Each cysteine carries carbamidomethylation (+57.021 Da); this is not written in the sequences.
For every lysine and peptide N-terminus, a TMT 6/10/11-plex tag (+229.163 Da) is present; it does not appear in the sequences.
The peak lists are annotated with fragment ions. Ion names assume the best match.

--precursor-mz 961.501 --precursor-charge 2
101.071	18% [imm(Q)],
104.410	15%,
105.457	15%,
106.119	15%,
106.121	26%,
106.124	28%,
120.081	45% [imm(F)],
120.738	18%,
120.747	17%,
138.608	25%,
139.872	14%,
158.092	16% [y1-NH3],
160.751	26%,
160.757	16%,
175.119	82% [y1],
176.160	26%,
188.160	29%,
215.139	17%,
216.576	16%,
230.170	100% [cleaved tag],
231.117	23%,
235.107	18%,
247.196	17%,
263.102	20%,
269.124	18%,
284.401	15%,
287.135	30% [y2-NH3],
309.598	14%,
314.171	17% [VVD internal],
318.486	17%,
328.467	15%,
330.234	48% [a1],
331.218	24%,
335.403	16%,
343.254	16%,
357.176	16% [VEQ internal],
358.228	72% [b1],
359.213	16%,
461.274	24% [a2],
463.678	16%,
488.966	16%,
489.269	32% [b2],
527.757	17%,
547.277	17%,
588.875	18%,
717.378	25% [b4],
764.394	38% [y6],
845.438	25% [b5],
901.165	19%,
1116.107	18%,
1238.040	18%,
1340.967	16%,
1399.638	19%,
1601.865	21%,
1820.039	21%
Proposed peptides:
  QMVEQVVDFEAIER: fairly high, 90%
Modified residues: only the fixed ones; Bonds covered: 6 of 13; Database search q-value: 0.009; Neutral mass: 1920.987 Da

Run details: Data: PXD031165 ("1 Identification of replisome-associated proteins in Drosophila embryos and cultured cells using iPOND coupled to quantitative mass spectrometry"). The material is from Drosophila melanogaster. Experimental condition: material: whole embryos; time: 3-5 h after egg laying (post-MZT); extract: iPOND streptavidin pull-down of EdU-labelled nascent chromatin; multiplexed conditions: EdU pulse and thymidine chase replicates. Digestion enzyme: trypsin. Which fragmentation method? HCD.